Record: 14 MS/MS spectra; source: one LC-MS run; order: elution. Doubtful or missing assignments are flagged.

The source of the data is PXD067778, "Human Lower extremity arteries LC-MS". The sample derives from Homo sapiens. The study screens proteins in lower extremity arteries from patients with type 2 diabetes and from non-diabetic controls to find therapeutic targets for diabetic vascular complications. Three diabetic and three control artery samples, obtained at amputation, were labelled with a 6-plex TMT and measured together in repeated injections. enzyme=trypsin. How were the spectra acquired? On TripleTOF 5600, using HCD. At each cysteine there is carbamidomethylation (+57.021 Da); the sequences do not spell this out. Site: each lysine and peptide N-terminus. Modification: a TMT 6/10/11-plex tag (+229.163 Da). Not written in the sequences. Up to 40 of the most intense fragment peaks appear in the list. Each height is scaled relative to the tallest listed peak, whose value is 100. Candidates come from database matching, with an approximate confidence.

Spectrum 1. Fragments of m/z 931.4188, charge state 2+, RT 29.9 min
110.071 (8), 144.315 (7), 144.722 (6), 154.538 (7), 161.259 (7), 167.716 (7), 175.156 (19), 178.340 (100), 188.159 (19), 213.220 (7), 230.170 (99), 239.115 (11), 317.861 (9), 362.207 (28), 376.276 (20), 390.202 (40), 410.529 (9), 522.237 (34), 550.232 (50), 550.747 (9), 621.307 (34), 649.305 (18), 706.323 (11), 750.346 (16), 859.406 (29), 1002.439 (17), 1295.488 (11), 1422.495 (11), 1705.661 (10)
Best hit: CCVTHDCCYK at M+1
ID confidence: confident
Close rivals: -
Modifications: only the fixed ones
Bond coverage: 6 of 9
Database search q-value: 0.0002
Precursor neutral mass: 1860.823 Da (M+1 peak)
Fragment annotation:
- y1, 376.276
- y4, 859.406
- b1, 390.202
- b2, 550.232
- b3, 649.305
- b4, 750.346
- b6, 1002.439
- a1, 362.207
- a2, 522.237
- a3, 621.307
- internal TH, 239.115
- imm(H), 110.071
- cleaved tag, 230.170

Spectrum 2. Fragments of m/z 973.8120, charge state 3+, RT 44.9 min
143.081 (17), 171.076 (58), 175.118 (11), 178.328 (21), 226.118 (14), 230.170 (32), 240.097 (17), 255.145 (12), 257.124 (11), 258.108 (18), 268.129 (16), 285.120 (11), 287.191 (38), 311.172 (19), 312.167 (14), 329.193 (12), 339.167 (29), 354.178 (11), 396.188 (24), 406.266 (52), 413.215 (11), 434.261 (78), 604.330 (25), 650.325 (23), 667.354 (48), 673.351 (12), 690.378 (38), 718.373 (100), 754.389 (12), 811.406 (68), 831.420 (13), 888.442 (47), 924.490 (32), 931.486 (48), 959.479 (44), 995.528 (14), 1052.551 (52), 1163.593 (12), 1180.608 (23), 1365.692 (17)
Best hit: GFP[Oxidation]GNP[Oxidation]GAP[Oxidation]GSP[Oxidation]GPAGQQGAIGSP[Oxidation]GPAGPR
ID confidence: possible
Close rivals: -
Precursor neutral mass: 2918.414 Da
Fragment annotation:
- y1, 175.118
- y3, 329.193
- y7, 667.354
- y8, 754.389
- y9, 811.406
- y10, 924.490
- y11, 995.528
- y12, 1052.551
- y13, 1180.608
- y15, 1365.692
- b1, 287.191
- b2, 434.261
- b4, 604.330
- b5, 718.373
- b6, 831.420
- b7, 888.442
- b8, 959.479
- y2-NH3, 255.145
- y3-NH3, 312.167
- y7-NH3, 650.325
- a2, 406.266
- a5, 690.378
- a8, 931.486
- internal P[Oxidation]G-CO, 143.081
- internal P[Oxidation]G, 171.076
- internal GPA, 226.118
- internal P[Oxidation]GS-H2O, 240.097
- internal QQ, 257.124
- internal P[Oxidation]GS, 258.108
- internal P[Oxidation]GP, 268.129
- internal P[Oxidation]GN, 285.120
- internal P[Oxidation]GPA, 339.167
- internal PAGQ, 354.178
- internal P[Oxidation]GPAG, 396.188
- cleaved tag, 230.170

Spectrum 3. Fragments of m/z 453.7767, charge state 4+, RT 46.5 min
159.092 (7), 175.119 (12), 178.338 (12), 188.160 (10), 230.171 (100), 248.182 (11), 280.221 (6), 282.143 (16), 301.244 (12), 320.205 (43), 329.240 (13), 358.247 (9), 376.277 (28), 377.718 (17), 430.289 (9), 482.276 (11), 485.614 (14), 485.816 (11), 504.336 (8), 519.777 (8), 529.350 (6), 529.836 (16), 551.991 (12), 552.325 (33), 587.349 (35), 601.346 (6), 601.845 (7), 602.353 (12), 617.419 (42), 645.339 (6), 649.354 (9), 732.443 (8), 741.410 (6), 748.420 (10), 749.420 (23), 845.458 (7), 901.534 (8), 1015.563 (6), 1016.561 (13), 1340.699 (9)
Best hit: VTVGKDDIQK with a sodium ion in place of a proton (+21.982 Da) (unlocalised)
ID confidence: probable
Close rivals: -
Precursor neutral mass: 1811.078 Da
Fragment annotation:
- y1, 376.277
- y2, 504.336
- y3, 617.419
- y4++, 377.718
- b1, 329.240
- b2, 430.289
- b6++, 529.836
- a1, 301.244
- cleaved tag, 230.171

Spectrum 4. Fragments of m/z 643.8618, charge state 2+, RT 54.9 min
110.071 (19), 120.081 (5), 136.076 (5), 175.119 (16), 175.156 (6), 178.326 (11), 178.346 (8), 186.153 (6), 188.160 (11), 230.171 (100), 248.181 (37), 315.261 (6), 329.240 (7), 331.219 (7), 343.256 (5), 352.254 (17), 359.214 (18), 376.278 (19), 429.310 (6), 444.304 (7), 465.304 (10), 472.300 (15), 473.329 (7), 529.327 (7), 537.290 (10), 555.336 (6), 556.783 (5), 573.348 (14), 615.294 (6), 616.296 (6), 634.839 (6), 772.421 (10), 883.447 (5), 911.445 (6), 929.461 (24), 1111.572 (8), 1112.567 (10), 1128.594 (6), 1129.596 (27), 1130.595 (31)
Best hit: IGDTWSK + a sodium ion in place of a proton (+21.982 Da) (site open)
ID confidence: unlikely
Close rivals: -
Precursor neutral mass: 1285.709 Da
Fragment annotation:
- y1, 376.278
- b1, 343.256
- b3, 537.290
- b6, 911.445
- a1, 315.261
- a6, 883.447
- cleaved tag, 230.171

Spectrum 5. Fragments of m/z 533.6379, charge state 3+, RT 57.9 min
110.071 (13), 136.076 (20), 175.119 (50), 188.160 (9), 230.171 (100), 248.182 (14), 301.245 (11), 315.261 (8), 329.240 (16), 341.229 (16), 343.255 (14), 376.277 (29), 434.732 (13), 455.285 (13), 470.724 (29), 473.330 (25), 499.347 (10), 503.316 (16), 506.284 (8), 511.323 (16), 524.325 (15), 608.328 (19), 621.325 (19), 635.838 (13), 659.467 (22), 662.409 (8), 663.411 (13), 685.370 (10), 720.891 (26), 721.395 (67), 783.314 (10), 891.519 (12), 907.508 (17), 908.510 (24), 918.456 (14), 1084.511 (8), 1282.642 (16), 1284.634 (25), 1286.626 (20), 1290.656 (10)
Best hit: VVQCSDLGLK, carrying a sodium ion in place of a proton (+21.982 Da) at an undetermined site
ID confidence: unlikely
Close rivals: -
Precursor neutral mass: 1597.892 Da
Fragment annotation:
- y1, 376.277
- y4, 659.467
- y9++, 635.838
- b1, 329.240
- a1, 301.245
- cleaved tag, 230.171

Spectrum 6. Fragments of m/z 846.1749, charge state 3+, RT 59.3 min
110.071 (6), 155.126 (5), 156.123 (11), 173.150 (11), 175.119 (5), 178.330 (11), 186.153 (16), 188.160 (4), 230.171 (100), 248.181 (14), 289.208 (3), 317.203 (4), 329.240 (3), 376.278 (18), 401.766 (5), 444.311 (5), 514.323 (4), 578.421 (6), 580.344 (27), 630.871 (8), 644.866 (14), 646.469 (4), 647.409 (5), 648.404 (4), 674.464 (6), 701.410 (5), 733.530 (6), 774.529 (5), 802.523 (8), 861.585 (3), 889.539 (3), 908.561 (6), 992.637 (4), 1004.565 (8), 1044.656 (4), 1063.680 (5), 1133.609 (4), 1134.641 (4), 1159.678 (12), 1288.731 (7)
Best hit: SKQLEDELAAMQKK at M+1
ID confidence: confident
Close rivals: -
Modifications: only the fixed ones
Bond coverage: 12 of 13
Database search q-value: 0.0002
Precursor neutral mass: 2535.503 Da (M+1 peak)
Fragment annotation:
- y1, 376.278
- y2, 733.530
- y3, 861.585
- y4, 992.637
- y5, 1063.680
- b1, 317.203
- b2, 674.464
- b3, 802.523
- b3++, 401.766
- b5, 1044.656
- b6, 1159.678
- b6++, 580.344
- b7, 1288.731
- b7++, 644.866
- b8++, 701.410
- b5-NH3++, 514.323
- a1, 289.208
- a2, 646.469
- a3, 774.529
- cleaved tag, 230.171

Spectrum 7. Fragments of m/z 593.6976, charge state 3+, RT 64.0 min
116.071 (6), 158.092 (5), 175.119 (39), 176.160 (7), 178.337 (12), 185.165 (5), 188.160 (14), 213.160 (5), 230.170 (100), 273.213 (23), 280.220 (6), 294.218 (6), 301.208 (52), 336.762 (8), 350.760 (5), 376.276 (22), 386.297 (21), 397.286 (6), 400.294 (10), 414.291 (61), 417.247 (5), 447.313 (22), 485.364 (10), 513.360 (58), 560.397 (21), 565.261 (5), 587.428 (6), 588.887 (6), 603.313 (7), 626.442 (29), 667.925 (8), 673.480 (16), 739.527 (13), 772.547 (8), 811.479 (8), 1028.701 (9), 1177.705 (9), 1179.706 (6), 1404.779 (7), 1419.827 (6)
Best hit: KLVILEGELER and a sodium ion in place of a proton (+21.982 Da), position not fixed by the fragments
ID confidence: possible
Close rivals: -
Precursor neutral mass: 1778.071 Da
Fragment annotation:
- y1, 175.119
- y3, 417.247
- y5, 603.313
- b1, 587.428
- b1++, 294.218
- b2++, 350.760
- b3++, 400.294
- b6++, 588.887
- y1-NH3, 158.092
- cleaved tag, 230.170

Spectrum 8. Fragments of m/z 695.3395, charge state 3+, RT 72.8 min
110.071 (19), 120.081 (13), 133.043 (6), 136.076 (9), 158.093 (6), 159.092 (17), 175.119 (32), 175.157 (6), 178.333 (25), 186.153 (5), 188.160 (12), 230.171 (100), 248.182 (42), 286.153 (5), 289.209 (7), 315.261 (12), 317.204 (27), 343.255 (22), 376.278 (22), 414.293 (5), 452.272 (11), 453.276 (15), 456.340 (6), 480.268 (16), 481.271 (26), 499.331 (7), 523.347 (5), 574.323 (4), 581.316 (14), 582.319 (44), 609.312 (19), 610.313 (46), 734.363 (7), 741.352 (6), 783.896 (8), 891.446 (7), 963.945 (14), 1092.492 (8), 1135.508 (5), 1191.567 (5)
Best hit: LACCVVGVCGPGLWER + a sodium ion in place of a proton (+21.982 Da) (site open)
ID confidence: possible
Close rivals: -
Precursor neutral mass: 2082.997 Da
Fragment annotation:
- y1, 175.119
- b1, 343.255
- b2, 414.293
- b3, 574.323
- b4, 734.363
- y1-NH3, 158.093
- y10-NH3, 1135.508
- a1, 315.261
- imm(C(cam)), 133.043
- imm(W), 159.092
- cleaved tag, 230.171

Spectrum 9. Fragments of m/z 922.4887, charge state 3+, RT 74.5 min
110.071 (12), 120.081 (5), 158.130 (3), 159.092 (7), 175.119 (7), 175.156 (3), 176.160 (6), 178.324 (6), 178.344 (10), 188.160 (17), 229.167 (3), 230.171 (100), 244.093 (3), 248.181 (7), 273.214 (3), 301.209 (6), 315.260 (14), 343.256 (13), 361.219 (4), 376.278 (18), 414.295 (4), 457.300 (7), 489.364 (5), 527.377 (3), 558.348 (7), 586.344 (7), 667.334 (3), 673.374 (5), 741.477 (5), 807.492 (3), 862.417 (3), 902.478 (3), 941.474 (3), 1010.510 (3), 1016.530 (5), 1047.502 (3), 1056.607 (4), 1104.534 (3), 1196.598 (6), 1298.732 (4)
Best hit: INESTQNWHQLENIGNFIK + a sodium ion in place of a proton (+21.982 Da) (site open)
ID confidence: probable
Close rivals: -
Precursor neutral mass: 2764.444 Da
Fragment annotation:
- y1, 376.278
- y2, 489.364
- y5, 807.492
- y9, 1298.732
- b1, 343.256
- b2, 457.300
- b3, 586.344
- b4, 673.374
- b6, 902.478
- b7, 1016.530
- a1, 315.260
- a3, 558.348
- imm(H), 110.071
- imm(F), 120.081
- imm(W), 159.092
- cleaved tag, 230.171

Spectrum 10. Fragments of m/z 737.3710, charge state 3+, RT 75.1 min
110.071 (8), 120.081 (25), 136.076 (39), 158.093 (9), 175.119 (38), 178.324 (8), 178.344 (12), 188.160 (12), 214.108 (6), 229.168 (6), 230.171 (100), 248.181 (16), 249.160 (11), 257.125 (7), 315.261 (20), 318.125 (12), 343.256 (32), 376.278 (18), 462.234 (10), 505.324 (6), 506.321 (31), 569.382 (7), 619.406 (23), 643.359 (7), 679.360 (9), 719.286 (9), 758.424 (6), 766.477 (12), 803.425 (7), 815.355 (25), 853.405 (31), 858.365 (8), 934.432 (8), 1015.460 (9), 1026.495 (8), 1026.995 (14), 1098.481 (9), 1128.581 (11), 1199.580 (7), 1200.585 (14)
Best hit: LYIFQASPADAGQYVCR + a sodium ion in place of a proton (+21.982 Da) (site open)
ID confidence: possible
Close rivals: -
Precursor neutral mass: 2209.091 Da
Fragment annotation:
- y1, 175.119
- y7, 853.405
- y16++, 934.432
- b1, 343.256
- b2, 506.321
- b3, 619.406
- b4, 766.477
- y1-NH3, 158.093
- y2-NH3, 318.125
- a1, 315.261
- internal AGQ, 257.125
- imm(F), 120.081
- imm(Y), 136.076
- cleaved tag, 230.171

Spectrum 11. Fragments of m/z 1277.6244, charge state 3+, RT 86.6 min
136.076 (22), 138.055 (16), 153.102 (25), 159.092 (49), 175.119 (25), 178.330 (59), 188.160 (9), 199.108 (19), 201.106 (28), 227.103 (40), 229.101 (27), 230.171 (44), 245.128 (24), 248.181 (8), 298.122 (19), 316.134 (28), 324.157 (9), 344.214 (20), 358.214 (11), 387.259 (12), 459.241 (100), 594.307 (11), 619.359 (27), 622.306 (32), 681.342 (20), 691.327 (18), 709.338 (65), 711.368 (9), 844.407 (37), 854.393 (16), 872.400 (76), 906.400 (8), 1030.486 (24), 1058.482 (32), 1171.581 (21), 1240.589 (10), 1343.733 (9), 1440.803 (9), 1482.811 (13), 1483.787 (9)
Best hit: NDYSYWLSTPEPMPMSMAPITGENIRPFISR at M+1
ID confidence: likely
Close rivals: NDYSYWLSTPEPMPMSMAPITGEN[Deamidated]IRPFISR [unlikely]
Precursor neutral mass: 3829.851 Da (M+1 peak)
Fragment annotation (best match):
- y1, 175.119
- y5, 619.359
- b1, 344.214
- b2, 459.241
- b3, 622.306
- b4, 709.338
- b5, 872.400
- b6, 1058.482
- y2-NH3, 245.128
- y3-NH3, 358.214
- y13-NH3, 1482.811
- b4-H2O, 691.327
- b5-H2O, 854.393
- b8-H2O, 1240.589
- a3, 594.307
- a4, 681.342
- a5, 844.407
- a6, 1030.486
- internal TP, 199.108
- internal PM-CO, 201.106
- internal PE, 227.103
- internal PM, 229.101
- internal PMS-H2O, 298.122
- internal PMS, 316.134
- internal PEP, 324.157
- imm(Y), 136.076
- imm(W), 159.092
- cleaved tag, 230.171

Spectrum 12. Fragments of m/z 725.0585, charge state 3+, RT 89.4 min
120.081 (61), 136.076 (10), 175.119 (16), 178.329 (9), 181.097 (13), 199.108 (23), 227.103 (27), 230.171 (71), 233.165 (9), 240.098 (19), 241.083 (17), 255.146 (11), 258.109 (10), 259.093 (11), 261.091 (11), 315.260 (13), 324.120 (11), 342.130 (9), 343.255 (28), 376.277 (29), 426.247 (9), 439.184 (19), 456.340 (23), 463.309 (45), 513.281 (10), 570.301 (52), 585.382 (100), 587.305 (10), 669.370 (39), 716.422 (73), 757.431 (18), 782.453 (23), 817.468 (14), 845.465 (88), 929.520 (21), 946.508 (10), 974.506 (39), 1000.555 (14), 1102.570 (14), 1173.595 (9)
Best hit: LLEMEEQAAFLVGSAT[Dehydrated]PR
ID confidence: likely
Close rivals: LLEMEEQAAFLVGS[Dehydrated]ATPR [unlikely]
Precursor neutral mass: 2172.154 Da
Fragment annotation (best match):
- y1, 175.119
- y4, 426.247
- y5, 513.281
- y6, 570.301
- y7, 669.370
- y8, 782.453
- y9, 929.520
- y10, 1000.555
- b1, 343.255
- b2, 456.340
- b3, 585.382
- b4, 716.422
- b5, 845.465
- b6, 974.506
- b7, 1102.570
- b8, 1173.595
- y2-NH3, 255.146
- a1, 315.260
- a5, 817.468
- a6, 946.508
- internal T[Dehydrated]P, 181.097
- internal EQ-H2O, 240.098
- internal EE-H2O, 241.083
- internal EQ, 258.109
- internal EE, 259.093
- internal EM, 261.091
- imm(F), 120.081
- cleaved tag, 230.171

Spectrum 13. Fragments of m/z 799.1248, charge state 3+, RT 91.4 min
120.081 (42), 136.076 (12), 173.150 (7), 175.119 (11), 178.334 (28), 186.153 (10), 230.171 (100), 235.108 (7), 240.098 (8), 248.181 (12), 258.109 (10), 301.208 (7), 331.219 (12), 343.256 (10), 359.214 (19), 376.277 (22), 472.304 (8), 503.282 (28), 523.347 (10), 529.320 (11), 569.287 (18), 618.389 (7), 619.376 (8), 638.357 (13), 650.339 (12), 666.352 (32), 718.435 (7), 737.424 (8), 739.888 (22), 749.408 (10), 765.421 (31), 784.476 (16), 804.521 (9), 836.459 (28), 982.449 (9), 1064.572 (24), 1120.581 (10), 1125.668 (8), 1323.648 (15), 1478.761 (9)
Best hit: ELGLTEQDIIDLPALFK, carrying a sodium ion in place of a proton (+21.982 Da) at an undetermined site
ID confidence: possible
Close rivals: -
Precursor neutral mass: 2394.353 Da
Fragment annotation:
- y1, 376.277
- y2, 523.347
- y5, 804.521
- b1, 359.214
- b3, 529.320
- b11, 1478.761
- a1, 331.219
- imm(F), 120.081
- cleaved tag, 230.171

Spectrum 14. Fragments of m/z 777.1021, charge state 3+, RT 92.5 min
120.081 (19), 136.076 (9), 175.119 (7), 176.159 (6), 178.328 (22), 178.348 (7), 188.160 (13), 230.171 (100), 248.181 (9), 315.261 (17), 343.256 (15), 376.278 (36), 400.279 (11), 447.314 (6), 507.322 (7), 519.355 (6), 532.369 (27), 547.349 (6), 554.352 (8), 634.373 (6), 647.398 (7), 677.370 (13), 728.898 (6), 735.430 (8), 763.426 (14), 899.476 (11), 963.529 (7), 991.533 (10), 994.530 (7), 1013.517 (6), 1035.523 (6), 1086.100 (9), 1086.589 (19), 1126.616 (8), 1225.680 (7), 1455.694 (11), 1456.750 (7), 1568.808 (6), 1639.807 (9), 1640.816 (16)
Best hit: LGFSEVELVQMVVDGVK with a sodium ion in place of a proton (+21.982 Da); the site is not settled
ID confidence: probable
Close rivals: -
Precursor neutral mass: 2328.284 Da
Fragment annotation:
- y1, 376.278
- y3, 532.369
- y8, 1126.616
- y9, 1225.680
- b1, 343.256
- b2, 400.279
- b3, 547.349
- b4, 634.373
- b5, 763.426
- b7, 991.533
- a1, 315.261
- a3, 519.355
- a5, 735.430
- imm(F), 120.081
- cleaved tag, 230.171